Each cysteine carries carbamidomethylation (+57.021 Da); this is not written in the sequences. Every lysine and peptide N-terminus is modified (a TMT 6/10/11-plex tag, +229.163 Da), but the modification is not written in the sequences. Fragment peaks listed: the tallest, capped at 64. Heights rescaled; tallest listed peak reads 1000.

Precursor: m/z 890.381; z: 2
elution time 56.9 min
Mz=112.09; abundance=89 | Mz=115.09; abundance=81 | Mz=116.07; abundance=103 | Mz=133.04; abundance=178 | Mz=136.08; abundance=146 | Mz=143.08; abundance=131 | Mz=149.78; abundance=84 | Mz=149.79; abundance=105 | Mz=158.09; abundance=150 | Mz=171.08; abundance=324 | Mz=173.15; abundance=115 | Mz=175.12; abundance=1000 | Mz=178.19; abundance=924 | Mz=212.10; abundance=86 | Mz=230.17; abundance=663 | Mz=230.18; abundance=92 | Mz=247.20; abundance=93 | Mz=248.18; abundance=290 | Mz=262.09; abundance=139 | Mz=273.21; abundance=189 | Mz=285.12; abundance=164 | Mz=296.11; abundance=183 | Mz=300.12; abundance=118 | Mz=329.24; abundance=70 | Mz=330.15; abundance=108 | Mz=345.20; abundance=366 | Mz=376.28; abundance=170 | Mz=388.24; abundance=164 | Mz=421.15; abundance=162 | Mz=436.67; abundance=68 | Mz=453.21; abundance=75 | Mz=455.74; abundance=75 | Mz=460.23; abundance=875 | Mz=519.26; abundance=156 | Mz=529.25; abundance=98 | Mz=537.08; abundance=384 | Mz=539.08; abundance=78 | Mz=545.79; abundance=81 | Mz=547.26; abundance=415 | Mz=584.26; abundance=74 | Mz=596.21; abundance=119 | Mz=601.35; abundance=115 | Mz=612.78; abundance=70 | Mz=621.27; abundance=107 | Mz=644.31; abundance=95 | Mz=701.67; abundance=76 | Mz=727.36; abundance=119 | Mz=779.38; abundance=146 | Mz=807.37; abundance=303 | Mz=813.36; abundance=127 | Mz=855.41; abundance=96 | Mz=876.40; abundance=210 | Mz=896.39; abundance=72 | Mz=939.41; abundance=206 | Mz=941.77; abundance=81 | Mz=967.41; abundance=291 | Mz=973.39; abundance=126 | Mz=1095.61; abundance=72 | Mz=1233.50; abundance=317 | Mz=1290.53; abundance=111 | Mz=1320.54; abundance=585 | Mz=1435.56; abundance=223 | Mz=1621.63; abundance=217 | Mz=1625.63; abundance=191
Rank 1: DDSPYCVTCYDR [99%]
Theoretical neutral mass: 1778.7443 Da
Matched intensity: 56%
Organism: Homo sapiens
Observed mass: 1778.747 Da
Explained peaks:
imm(R-NH3): 112.09
imm(C(cam)): 133.04
imm(Y): 136.08
y1-NH3: 158.09
y1: 175.12
whole tag: 230.17
int TC: 262.09
int DSP: 300.12
b1: 345.20
int PYC: 421.15
y3: 453.21
b2: 460.23
a3: 519.26
b3-H2O: 529.25
b3: 547.26
y4-NH3: 596.21
int PYCVT: 621.27
b4: 644.31
a5: 779.38
b5: 807.37
y6: 813.36
a6: 939.41
b6: 967.41
y7: 973.39
y9: 1233.50
y10: 1320.54
y11: 1435.56

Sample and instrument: Sample from Homo sapiens. The study examines how exposure to conventional glucose-based peritoneal dialysis fluid changes the proteome of peritoneal vascular endothelium. Omental arterioles were micro-dissected from biopsies of children on peritoneal dialysis and of age-matched controls with normal renal function, then compared by TMT multiplexed proteomics; a parallel in vitro endothelial cell model tested dialysis fluid with and without alanyl-glutamine. Digestion enzyme: trypsin. For these measurements the instrument was Q Exactive and fragmentation was done by HCD.